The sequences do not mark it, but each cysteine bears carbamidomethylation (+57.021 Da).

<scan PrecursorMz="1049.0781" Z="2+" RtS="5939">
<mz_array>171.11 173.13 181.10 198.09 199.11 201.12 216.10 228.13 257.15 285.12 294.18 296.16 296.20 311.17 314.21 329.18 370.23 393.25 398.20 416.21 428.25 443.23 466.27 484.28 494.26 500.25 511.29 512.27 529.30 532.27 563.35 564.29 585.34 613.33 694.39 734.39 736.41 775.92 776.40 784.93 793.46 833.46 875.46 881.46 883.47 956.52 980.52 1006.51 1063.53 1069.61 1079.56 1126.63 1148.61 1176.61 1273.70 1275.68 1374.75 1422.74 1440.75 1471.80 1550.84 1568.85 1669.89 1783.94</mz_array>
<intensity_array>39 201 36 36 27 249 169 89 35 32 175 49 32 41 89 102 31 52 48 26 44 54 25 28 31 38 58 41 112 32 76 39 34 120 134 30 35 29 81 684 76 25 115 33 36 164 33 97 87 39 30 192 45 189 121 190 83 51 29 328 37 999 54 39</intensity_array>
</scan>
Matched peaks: 294.18 = y2+, 393.25 = y3+, 563.35 = y5+, 694.39 = y6+, 793.46 = y7+, 956.52 = y8+, 1069.61 = y9+, 1126.63 = y10+, 1273.70 = y11+, 1374.75 = y12+, 1471.80 = y13+, 736.41 = y13++, 1568.85 = y14+, 784.93 = y14++, 1669.89 = y15+, 1783.94 = y16+, 201.12 = b2+, 314.21 = b3+, 428.25 = b4+, 529.30 = b5+, 1550.84 = y14-H2O+, 775.92 = y14-H2O++, 883.47 = y16-H2O++, 296.20 = b3-H2O+, 511.29 = b5-H2O+, 512.27 = b5-NH3+, 173.13 = a2+, 171.11 = int(GI), 181.10 = int(TP-H2O), 198.09 = int(NT-H2O), 199.11 = int(TP), 216.10 = int(NT), 228.13 = int(LN), 296.16 = int(TPP), 311.17 = int(LNT-H2O), 329.18 = int(LNT), 443.23 = int(PPTF), 500.25 = int(PPTFG), 613.33 = int(PPTFGI)
Ranked matches:
- SLLNTPPTFGIYVMGLVFK: very strong, 99%
Theoretical neutral mass: 2096.1380 Da
Precursor mass error: +1.7 ppm
Matched intensity: 78%
Bonds covered: 15 of 18
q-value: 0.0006
Species: Drosophila melanogaster
Neutral mass: 2096.142 Da
Order taken from the database: S1-L2, G15-L16, F18-K19

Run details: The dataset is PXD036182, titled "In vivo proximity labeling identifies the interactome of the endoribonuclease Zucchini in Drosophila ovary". The biological material was derived from Drosophila melanogaster. Recorded for this sample: material: ovary; genotype: transgenic Zucchini-TurboID; treatment: bait: Zucchini-TurboID; extract: streptavidin-enriched biotinylated peptides. Proteins were digested with trypsin. These are HCD spectra acquired on Orbitrap Eclipse.